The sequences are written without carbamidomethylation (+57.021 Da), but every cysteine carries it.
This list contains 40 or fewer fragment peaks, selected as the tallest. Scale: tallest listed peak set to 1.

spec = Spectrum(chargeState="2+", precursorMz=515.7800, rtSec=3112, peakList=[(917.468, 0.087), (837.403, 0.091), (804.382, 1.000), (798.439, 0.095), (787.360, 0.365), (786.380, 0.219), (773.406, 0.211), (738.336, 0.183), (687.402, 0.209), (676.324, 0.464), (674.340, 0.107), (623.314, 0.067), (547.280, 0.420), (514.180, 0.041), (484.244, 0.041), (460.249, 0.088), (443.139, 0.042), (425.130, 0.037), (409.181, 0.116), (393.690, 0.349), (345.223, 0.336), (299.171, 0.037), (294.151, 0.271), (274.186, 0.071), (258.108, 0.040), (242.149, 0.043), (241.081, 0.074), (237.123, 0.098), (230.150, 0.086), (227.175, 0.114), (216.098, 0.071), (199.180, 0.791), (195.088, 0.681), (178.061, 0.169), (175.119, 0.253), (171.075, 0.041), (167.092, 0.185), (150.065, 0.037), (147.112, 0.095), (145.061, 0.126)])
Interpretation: LIQESDAVR, confident
Cleavages seen: 8 of 8; From protein: Acyl-coenzyme A dehydrogenase (B9G79_08260, A0A1Z3N7Y6); Precursor neutral mass: 1029.545 Da; Order not shown by the fragments: none
Interpreted peaks:
175.119: y1
199.180: a2
227.175: b2
242.149: int IQ
258.108: int QE
274.186: y2
345.223: y3
393.690: y7-H2O++
460.249: y4
547.280: y5
676.324: y6
787.360: y7-NH3
804.382: y7
917.468: y8

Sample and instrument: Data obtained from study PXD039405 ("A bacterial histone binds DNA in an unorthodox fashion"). Sample details: organism: Bdellovibrio bacteriovorus; material: cells; extract: whole cell extract; method: Q Exactive, HCD, 120 min gradient. Proteins were proteolysed with trypsin. Which fragmentation method? HCD.